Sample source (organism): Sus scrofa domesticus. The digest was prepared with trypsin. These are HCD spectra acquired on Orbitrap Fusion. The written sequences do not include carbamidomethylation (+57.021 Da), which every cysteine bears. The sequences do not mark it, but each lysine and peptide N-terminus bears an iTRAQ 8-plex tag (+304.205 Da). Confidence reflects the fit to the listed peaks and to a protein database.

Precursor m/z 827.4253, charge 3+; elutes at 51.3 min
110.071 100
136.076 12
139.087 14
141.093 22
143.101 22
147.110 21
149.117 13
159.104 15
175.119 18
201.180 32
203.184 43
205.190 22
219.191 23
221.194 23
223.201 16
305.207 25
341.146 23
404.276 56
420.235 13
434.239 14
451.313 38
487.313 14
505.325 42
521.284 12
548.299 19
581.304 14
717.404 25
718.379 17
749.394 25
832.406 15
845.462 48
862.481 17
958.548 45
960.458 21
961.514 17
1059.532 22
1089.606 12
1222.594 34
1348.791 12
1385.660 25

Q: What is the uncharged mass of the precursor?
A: (m/z − 1.00728) × 3 = 2479.254 Da.

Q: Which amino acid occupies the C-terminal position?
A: Arginine, i.e. R.

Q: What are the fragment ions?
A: 175.119 (y1) | 434.239 (y4) | 581.304 (y5) | 832.406 (y7) | 960.458 (y8) | 1059.532 (y9) | 1222.594 (y10) | 1385.660 (y11) | 404.276 (b1) | 505.325 (b2) | 717.404 (b4) | 845.462 (b5) | 958.548 (b6) | 548.299 (b7++) | 487.313 (b2-H2O) | 341.146 (PDQ internal) | 110.071 (immonium H) | 136.076 (immonium Y)

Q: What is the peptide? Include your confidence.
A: VTPDQLHYYVQNHFTSAR [almost certain]

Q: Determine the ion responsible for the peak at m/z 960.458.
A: For m/z 960.458, the assignment is y8: the last 8 residues (QNHFTSAR), charge 1+.

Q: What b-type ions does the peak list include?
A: b1, b2, b4, b5, b6 and b7.